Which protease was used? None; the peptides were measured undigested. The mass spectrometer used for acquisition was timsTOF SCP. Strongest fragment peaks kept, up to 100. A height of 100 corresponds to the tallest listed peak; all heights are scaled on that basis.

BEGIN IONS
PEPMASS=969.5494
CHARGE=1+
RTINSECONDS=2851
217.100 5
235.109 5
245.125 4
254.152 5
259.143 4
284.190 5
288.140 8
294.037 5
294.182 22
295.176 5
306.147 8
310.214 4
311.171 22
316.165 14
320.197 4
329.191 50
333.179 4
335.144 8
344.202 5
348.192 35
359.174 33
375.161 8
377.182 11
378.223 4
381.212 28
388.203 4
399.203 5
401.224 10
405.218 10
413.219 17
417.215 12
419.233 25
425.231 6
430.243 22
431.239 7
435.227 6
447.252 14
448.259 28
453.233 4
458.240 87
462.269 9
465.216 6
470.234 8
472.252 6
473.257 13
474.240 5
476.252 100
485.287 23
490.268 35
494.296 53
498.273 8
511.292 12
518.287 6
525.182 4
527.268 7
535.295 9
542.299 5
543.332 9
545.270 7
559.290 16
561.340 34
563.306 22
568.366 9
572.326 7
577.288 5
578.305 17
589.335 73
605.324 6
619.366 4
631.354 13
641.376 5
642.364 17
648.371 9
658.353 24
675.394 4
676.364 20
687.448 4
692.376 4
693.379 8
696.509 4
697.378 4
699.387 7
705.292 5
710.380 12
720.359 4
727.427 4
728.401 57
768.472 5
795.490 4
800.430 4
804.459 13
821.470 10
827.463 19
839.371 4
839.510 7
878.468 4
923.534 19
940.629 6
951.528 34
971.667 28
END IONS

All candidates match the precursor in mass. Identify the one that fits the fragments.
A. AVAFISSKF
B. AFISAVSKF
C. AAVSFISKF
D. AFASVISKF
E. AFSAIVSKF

The answer is C.

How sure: 0.99
Matched peaks: 476.252 [b5+]; 458.240 [b5-H2O+]; 589.335 [b6+]; 728.401 [y6+]; 494.296 [y4+]; 329.191 [b4+]; 348.192 [internal SFI]; 951.528 [precursor-H2O+]; 561.340 [a6+]; 448.259 [a5+]; 381.212 [y3+]; 658.353 [b7-H2O+]; 311.171 [b4-H2O+]; 294.182 [y2+]; 676.364 [b7+]; 827.463 [y7+]; 804.459 [b8+]; 710.380 [y6-H2O+]; 405.218 [internal AVSF]; 648.371 [a7+]; 435.227 [internal SFIS]; 641.376 [y5+]; 235.109 [internal SF]; 217.100 [internal SF-H2O]